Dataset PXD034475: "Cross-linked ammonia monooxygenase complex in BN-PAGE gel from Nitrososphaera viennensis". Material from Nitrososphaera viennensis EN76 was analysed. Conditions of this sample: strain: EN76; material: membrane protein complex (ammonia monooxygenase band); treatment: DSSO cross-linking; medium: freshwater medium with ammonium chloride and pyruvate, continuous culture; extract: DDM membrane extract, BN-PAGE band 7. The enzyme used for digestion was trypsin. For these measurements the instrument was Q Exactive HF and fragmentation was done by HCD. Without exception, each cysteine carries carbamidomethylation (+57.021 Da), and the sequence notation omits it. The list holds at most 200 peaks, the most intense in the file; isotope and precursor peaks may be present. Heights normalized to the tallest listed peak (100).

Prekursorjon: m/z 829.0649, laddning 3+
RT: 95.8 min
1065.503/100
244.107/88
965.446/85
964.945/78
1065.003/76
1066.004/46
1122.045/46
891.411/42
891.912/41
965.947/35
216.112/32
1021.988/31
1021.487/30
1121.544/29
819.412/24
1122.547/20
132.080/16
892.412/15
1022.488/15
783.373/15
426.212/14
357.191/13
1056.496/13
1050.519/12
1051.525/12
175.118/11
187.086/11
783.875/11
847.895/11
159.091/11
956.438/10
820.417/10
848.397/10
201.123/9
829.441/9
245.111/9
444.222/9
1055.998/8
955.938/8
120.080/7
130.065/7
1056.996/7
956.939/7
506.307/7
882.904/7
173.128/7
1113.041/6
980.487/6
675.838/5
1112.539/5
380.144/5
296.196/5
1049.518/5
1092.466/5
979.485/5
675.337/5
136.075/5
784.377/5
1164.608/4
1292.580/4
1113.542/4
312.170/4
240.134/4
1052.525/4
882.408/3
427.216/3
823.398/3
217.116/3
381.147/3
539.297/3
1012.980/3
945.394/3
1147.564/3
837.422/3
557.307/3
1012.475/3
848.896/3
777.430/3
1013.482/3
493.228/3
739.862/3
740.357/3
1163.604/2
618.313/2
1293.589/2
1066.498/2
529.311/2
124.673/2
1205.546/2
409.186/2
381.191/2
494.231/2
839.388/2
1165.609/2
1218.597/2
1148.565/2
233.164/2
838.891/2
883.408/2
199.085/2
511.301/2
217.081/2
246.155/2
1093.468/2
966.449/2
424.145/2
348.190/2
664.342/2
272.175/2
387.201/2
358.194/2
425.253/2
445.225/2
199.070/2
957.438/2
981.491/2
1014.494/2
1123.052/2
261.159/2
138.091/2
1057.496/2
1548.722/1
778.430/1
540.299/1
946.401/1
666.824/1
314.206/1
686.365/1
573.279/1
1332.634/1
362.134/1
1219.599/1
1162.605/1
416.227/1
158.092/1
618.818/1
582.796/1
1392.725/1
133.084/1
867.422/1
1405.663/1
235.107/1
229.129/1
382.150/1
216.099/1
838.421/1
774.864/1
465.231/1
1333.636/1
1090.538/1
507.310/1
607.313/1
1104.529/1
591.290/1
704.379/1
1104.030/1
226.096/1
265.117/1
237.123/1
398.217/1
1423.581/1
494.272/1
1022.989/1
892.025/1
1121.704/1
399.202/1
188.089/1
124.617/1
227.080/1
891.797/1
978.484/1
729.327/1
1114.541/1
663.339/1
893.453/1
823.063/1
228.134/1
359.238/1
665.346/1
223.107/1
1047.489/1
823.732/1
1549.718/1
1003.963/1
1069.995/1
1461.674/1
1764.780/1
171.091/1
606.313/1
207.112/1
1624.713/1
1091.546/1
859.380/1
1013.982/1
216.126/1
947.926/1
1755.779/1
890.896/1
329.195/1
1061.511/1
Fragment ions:
ion	m/z
y1 +R	175.118
y2 +A	246.155
y3 +L	359.238
y4 +F	506.307
y6 +W(ox)E	837.422
y9++ +GNR	582.796
y10++ +A	618.313
y11++ +N	675.337
y12++ +E	739.862
y13++ +S	783.373
y14++ +E	847.895
y15++ +S	891.411
y16++ +F	964.945
y17++ +L	1021.487
y18++ +S	1065.003
y19++ +L	1121.544
b2 +GW	244.107
b3 +L	357.191
b4 +S	444.222
b5 +L	557.307
b6 +F	704.379
y1-NH3	158.092
y2-NH3	229.129
y6-H2O	819.412
y8-NH3	1090.538
y9-NH3	1147.564
y10-NH3	1218.597
y11-NH3	1332.634
y11-NH3++	666.824
y12-NH3	1461.674
y13-NH3	1548.722
y13-NH3++	774.864
y14-H2O++	838.891
y15-NH3	1764.780
y15-H2O++	882.408
y15-NH3++	882.904
y16-H2O++	955.938
y16-NH3++	956.438
y17-H2O++	1012.475
y18-H2O++	1055.998
y18-NH3++	1056.496
y19-H2O++	1112.539
b2-H2O	226.096
b4-H2O	426.212
b5-H2O	539.297
b6-H2O	686.365
a2	216.112
a3	329.195
a4	416.227
a5	529.311
parent-H2O+++	823.063
internal LS-CO	173.128
internal SE-H2O	199.070
internal LS	201.123
internal FS-CO	207.112
internal SE	217.081
internal LF-CO	233.164
internal FS	235.107
internal LF	261.159
internal LSL-H2O	296.196
internal LSL	314.206
internal SLF	348.190
internal WLS	387.201
immonium F	120.080
immonium W	159.091
a2 isotope	217.116
b2 isotope	245.111
b3 isotope	358.194
b4-H2O isotope	427.216
b4 isotope	445.225
y4 isotope	507.310
b5-H2O isotope	540.299
y10++ isotope	618.818
y11++ isotope	675.838
y12++ isotope	740.357
y13++ isotope	783.875
y13++ 2nd isotope	784.377
y6-H2O isotope	820.417
y6 isotope	838.421
y14-H2O++ isotope	839.388
y14++ isotope	848.397
y14++ 2nd isotope	848.896
y15-NH3++ isotope	883.408
y15++ isotope	891.912
y15++ 2nd isotope	892.412
y16-NH3++ isotope	956.939
y16-NH3++ 2nd isotope	957.438
y16++ isotope	965.446
y16++ 2nd isotope	965.947
y16++ 3rd isotope	966.449
y17-H2O++ isotope	1012.980
y17-H2O++ 2nd isotope	1013.482
y17-H2O++ 3rd isotope	1013.982
y17++ isotope	1021.988
y17++ 2nd isotope	1022.488
y17++ 3rd isotope	1022.989
y18-NH3++ isotope	1056.996
y18-NH3++ 2nd isotope	1057.496
y18++ isotope	1065.503
y18++ 2nd isotope	1066.004
y18++ 3rd isotope	1066.498
y8-NH3 isotope	1091.546
y19-H2O++ isotope	1113.041
y19-H2O++ 2nd isotope	1113.542
y19++ isotope	1122.045
y19++ 2nd isotope	1122.547
y19++ 3rd isotope	1123.052
y9-NH3 isotope	1148.565
y10-NH3 isotope	1219.599
y11-NH3 isotope	1333.636
y13-NH3 isotope	1549.718
Top hit: GWLSLFSESENAGNRW(ox)EFLAR
Assignment confidence: 75%